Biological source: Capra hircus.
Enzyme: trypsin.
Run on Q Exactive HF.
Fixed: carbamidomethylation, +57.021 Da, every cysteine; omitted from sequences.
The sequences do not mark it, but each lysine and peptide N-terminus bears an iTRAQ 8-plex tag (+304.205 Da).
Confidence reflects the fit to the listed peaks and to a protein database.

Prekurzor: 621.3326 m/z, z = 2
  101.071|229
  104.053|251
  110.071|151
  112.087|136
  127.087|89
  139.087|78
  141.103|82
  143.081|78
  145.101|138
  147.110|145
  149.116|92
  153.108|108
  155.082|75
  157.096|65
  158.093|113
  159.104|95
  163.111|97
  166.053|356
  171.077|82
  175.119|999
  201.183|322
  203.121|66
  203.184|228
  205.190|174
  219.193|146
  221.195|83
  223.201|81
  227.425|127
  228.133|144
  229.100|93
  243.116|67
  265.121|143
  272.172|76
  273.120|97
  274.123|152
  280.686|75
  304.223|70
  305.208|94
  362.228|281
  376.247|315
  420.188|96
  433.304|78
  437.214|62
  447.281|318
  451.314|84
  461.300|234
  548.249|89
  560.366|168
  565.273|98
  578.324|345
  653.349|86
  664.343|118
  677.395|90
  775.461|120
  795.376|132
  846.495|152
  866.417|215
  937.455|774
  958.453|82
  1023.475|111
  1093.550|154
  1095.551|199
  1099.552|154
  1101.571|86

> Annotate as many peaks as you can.
175.119	y1
437.214	y3
565.273	y4
664.343	y5
795.376	y6
866.417	y7
376.247	b1
447.281	b2
578.324	b3
677.395	b4
158.093	y1-NH3
273.120	y2-NH3
420.188	y3-NH3
548.249	y4-NH3
101.071	Imm-Q
104.053	Imm-M
112.087	Imm-R-NH3

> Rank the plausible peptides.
{"AAMVQFDR": "confident"}

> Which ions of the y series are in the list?
y1, y3, y4, y5, y6 and y7.

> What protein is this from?
Conserved oligomeric Golgi complex subunit 6 (COG6, A0A8C2XU87), residues 627 to 634.

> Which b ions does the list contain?
b1, b2, b3 and b4.

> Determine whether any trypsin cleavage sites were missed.
Count: 0.